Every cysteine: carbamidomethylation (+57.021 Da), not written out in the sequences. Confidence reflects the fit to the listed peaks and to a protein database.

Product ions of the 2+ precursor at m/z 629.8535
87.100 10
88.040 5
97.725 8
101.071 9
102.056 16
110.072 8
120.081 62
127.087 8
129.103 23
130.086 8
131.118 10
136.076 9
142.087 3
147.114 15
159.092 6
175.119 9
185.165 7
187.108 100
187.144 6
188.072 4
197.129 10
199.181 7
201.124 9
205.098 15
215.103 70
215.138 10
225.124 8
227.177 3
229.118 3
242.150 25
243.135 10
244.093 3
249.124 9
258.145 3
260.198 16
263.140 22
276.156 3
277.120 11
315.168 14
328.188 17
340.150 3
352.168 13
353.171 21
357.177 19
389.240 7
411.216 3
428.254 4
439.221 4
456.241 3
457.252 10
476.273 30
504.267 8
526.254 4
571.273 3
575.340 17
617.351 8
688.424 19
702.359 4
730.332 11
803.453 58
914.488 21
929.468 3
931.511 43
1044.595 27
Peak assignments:
187.11: a2
215.10: b2
803.45: y7
931.51: y8
476.27: y4
1044.60: y9
242.15: int IQ
129.10: y1-H2O
914.49: y8-NH3
357.18: int IQD
688.42: y6
328.19: b3
575.34: y5
260.20: y2
102.06: immonium E
147.11: y1
215.14: int EI-CO
243.14: int EI
457.25: y8-H2O(2+)
101.07: immonium Q
201.12: int DI-CO
225.12: int EI-H2O
130.09: y1-NH3
389.24: y3
88.04: a1
428.25: a4
439.22: b4-NH3
229.12: int DI
244.09: int QD
456.24: b4
571.27: b5
Top hit: DVIQDIVSEIK (prob. 99%)
Mods: none
Intensity explained: 65%
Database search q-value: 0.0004
Protein: Vitellogenin (NEMVEDRAFT_v1g205229, A7S177)
Location: 773-783
Species: Nematostella vectensis

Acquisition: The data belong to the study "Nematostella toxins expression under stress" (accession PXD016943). The material is from Nematostella vectensis. The sample: material: whole polyps (3 females pooled); strain: North Carolina population; treatment: control (20 °C, normal conditions). Digested with trypsin. Note that the data were acquired on Q Exactive with HCD fragmentation.